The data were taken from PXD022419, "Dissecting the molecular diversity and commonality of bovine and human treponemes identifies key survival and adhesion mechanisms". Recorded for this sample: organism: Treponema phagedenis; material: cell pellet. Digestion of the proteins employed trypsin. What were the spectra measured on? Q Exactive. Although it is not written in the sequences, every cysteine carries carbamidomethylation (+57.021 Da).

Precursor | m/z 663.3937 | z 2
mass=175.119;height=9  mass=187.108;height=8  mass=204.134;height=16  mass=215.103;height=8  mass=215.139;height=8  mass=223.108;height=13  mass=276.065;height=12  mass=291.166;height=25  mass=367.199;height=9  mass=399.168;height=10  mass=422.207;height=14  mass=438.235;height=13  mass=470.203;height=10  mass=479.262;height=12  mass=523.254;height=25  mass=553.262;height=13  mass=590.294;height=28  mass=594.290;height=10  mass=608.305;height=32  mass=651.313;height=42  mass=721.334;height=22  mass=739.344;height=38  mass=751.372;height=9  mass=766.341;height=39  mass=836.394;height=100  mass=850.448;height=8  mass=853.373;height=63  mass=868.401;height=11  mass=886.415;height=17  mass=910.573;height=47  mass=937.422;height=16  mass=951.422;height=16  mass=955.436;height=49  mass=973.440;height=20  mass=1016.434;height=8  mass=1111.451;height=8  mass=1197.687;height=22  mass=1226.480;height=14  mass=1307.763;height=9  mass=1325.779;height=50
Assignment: KGETPLLLAIDR
P(correct): 0.90
Modified residues: none
Molecular formula: C59H104N16O18
Monoisotopic mass: 1324.7715 Da
Error: +1.1 ppm
Explained intensity: 14%
Bonds covered: 3 of 11
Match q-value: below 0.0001
Observed mass: 1324.773 Da
Order not fixed by the main ion series: G2-T4, P5-D11
Marked peaks:
175.119 y1
910.573 y8
1197.687 y11
1325.779 prec
Probable co-eluting peptide: EIVHEMFSYSDGATMSGK (3+, m/z 663.63): y2 204.134, y3 291.166, y4 422.207, b4 479.262, y5 523.254, y6 594.290, b5 608.305, y7 651.313, b6 739.344, y8 766.341, y9 853.373, b7 886.415, b8 973.440, y10 1016.434